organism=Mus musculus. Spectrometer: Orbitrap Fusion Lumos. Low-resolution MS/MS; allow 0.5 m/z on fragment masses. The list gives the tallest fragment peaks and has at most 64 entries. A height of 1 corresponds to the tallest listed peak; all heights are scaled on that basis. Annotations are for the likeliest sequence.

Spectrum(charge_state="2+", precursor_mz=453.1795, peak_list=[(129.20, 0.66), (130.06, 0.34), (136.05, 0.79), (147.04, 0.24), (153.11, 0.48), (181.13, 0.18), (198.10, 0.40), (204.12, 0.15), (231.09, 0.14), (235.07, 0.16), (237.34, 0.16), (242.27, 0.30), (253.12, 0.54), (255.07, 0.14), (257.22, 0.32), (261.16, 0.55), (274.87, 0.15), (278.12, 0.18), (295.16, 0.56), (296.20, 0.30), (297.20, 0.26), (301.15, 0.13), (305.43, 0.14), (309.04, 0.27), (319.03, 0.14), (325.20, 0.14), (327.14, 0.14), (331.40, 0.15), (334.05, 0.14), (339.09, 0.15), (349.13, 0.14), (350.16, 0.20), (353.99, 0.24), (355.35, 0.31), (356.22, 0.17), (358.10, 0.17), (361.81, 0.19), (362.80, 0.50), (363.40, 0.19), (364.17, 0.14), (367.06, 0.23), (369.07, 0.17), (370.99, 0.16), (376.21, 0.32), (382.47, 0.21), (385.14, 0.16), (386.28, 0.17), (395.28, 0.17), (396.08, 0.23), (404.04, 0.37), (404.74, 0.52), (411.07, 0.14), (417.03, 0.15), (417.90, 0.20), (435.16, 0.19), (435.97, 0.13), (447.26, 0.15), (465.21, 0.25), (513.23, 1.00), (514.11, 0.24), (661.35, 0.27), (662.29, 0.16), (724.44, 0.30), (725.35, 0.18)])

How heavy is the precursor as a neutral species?
Subtract 1.00728 from the m/z and multiply the result by 2: 904.344 Da.

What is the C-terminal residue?
Residue: lysine (K).

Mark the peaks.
[(147.04, "y(1) +K"), (204.12, "y(2) +G"), (261.16, "y(3) +G"), (376.21, "y(4) +D"), (513.23, "y(5) +H"), (257.22, "y(5)(2+)"), (724.44, "y(7) +PN"), (362.80, "y(7)(2+)"), (129.20, "y(1)-H2O"), (181.13, "b(2)-H3PO4"), (295.16, "b(3)-H3PO4"), (661.35, "b(7)-H3PO4"), (404.04, "precursor-H3PO4(2+)"), (514.11, "y(5)+i"), (725.35, "y(7)+i")]

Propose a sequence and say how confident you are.
1. T[+79.9663]PNHDGGK - 0.99

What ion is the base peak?
m/z 513.23 is due to y(5), that is, the last 5 residues (HDGGK), charge 1+.

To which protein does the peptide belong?
Neural cell adhesion molecule 1 (Ncam1, P13595), residues 788 to 795.

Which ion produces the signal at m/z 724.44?
m/z 724.44 is labelled y(7), which refers to the last 7 residues (PNHDGGK), charge 1+.

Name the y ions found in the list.
y1, y2, y3, y4, y5 and y7.